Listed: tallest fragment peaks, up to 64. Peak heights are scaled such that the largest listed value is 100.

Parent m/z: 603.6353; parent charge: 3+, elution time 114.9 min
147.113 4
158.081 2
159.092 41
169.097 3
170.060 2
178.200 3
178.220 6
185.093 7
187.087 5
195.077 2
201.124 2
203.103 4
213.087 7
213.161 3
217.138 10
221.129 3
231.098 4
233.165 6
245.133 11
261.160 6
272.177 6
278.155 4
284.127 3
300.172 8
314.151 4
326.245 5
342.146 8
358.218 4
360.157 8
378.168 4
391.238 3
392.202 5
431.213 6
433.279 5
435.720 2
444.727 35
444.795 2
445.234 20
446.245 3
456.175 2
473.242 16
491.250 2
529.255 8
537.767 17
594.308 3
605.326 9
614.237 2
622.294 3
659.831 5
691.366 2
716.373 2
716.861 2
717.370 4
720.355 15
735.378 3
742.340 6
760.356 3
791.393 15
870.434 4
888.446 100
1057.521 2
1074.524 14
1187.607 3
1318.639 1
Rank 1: ETFLMLWPADGDASKK [99%]
PTMs: none | Molecular formula: C82H125N19O25S | Theoretical neutral mass: 1807.8815 Da | Precursor error: +1.4 ppm | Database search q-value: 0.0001
Fragment annotation:
mz,ion
147.113,y(1)
433.279,y(4)
605.326,y(6)
720.355,y(7)
791.393,y(8)
888.446,y(9)
444.727,y(9)++
1074.524,y(10)
537.767,y(10)++
1187.607,y(11)
594.308,y(11)++
659.831,y(12)++
716.373,y(13)++
231.098,b(2)
378.168,b(3)
491.250,b(4)
622.294,b(5)
735.378,b(6)
870.434,y(9)-H2O
435.720,y(9)-H2O++
529.255,y(10)-NH3++
213.087,b(2)-H2O
360.157,b(3)-H2O
473.242,b(4)-H2O
717.370,b(6)-H2O
203.103,a(2)
169.097,internal-PA
217.138,internal-LM-CO
233.165,internal-FL-CO
245.133,internal-LM
261.160,internal-FL
272.177,internal-LW-CO
284.127,internal-PAD
300.172,internal-LW
358.218,internal-LML
392.202,internal-FLM
431.213,internal-MLW
456.175,internal-PADGD
159.092,W immonium

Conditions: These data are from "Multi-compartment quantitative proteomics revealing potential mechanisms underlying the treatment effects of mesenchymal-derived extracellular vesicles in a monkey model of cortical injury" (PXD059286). Organism(s): Macaca mulatta. Recorded for this sample: material: depleted plasma; health: cortical injury of primary motor cortex; time: 14 days after injury (before second infusion). The proteins were cleaved with trypsin. Instrument used: Orbitrap Fusion Lumos. Fragmentation used: HCD.